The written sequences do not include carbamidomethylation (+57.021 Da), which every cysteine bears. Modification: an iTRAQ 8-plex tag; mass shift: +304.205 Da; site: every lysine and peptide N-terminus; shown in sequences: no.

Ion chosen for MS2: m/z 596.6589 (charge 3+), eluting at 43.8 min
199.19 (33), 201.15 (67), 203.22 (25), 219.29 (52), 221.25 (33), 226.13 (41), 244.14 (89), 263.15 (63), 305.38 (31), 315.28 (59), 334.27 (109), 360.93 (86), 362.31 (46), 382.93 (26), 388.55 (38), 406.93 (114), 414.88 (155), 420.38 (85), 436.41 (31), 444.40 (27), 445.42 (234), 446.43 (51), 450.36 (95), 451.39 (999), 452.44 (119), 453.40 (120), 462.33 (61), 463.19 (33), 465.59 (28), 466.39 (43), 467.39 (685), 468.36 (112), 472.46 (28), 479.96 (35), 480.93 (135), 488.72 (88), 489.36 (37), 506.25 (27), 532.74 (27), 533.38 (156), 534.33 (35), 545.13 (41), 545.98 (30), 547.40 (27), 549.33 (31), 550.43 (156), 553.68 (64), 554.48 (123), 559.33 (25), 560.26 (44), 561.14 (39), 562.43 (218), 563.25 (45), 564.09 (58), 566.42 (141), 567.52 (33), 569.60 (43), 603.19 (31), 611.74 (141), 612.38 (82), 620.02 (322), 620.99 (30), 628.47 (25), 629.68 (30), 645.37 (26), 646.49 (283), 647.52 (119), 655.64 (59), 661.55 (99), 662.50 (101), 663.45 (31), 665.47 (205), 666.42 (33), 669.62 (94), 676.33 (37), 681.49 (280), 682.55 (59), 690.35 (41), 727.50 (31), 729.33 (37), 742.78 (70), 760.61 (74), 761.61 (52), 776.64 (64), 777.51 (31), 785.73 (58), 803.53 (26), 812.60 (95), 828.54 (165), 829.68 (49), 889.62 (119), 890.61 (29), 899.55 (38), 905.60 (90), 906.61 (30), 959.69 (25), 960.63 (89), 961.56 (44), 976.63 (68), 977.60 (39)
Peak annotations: y1 = 451.39, y2 = 550.43, y3 = 665.47, y4 = 828.54, y4^2 = 414.88, y5 = 899.55, y5^2 = 450.36, b1 = 420.38, b2 = 533.38, b3 = 646.49, b4 = 760.61, b5 = 889.62, b5^2 = 445.42, b6 = 960.63, b6^2 = 480.93, b7^2 = 562.43, b8^2 = 620.02, b9^2 = 669.62, y1 13C = 452.44, b2 13C = 534.33, b3 13C = 647.52, y3 13C = 666.42, y4 13C = 829.68, b5 13C = 890.61, b6 13C = 961.56
Match: DLINEAM(diox)DVK (0.90)
Molecular formula: C62[13C]14H130N18[15N]2O26S
Theoretical neutral mass: 1786.9596 Da
Precursor mass error: -2.7 ppm
Intensity explained: 45%
Cleavages seen: 9 of 9
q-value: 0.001
Order not shown by the fragments: none

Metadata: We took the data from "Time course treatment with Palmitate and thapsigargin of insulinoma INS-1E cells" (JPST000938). Sample from Rattus rattus. Sample conditions: material: INS-1E insulinoma cells; strain: INS-1E. The sample was digested using trypsin. Run on LTQ Orbitrap Velos, fragmented with CID. Low-resolution MS/MS; allow 0.5 m/z on fragment masses.